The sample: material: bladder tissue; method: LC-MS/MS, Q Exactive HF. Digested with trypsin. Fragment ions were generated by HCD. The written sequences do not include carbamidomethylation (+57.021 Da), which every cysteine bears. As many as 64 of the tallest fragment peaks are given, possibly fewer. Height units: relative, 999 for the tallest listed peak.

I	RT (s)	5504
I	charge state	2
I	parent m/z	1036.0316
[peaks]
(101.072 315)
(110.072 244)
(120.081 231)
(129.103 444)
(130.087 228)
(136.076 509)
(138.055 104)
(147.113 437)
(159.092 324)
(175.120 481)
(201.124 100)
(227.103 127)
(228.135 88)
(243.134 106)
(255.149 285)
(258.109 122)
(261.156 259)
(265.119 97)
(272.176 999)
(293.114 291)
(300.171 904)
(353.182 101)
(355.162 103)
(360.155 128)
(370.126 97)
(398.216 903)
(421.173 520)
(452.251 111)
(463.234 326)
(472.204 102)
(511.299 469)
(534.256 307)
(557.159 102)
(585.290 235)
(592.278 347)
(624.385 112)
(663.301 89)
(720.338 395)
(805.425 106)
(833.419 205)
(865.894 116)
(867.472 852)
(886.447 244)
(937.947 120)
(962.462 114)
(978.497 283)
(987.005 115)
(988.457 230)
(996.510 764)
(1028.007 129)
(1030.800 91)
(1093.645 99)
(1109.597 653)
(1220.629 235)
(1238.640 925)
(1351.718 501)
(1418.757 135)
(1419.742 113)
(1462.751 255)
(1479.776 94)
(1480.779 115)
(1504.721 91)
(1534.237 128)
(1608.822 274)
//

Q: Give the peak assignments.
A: 147.113 = y1+; 261.156 = y2+; 398.216 = y3+; 511.299 = y4+; 624.385 = y5+; 867.472 = y8+; 996.510 = y9+; 1109.597 = y10+; 1238.640 = y11+; 1351.718 = y12+; 1479.776 = y13+; 1608.822 = y14+; 886.447 = y15++; 300.171 = b2+; 463.234 = b3+; 592.278 = b4+; 720.338 = b5+; 833.419 = b6+; 962.462 = b7+; 129.103 = y1-H2O+; 130.087 = y1-NH3+; 978.497 = y9-H2O+; 1220.629 = y11-H2O+; 1462.751 = y13-NH3+; 272.176 = a2+; 805.425 = a6+; 243.134 = int(IE); 258.109 = int(EQ); 265.119 = int(YE-CO); 293.114 = int(YE); 421.173 = int(YEQ); 534.256 = int(LYEQ); 101.072 = Imm-Q; 110.072 = Imm-H; 136.076 = Imm-Y; 159.092 = Imm-W; 1480.779 = y13+ M+1

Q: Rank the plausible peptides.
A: WLYEQIEIEGGEIIHNK
Confidence: confident
Could also be: none

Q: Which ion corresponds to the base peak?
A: mz=272.176; ion=a2+; description=the first 2 residues (WL), charge 1+, minus CO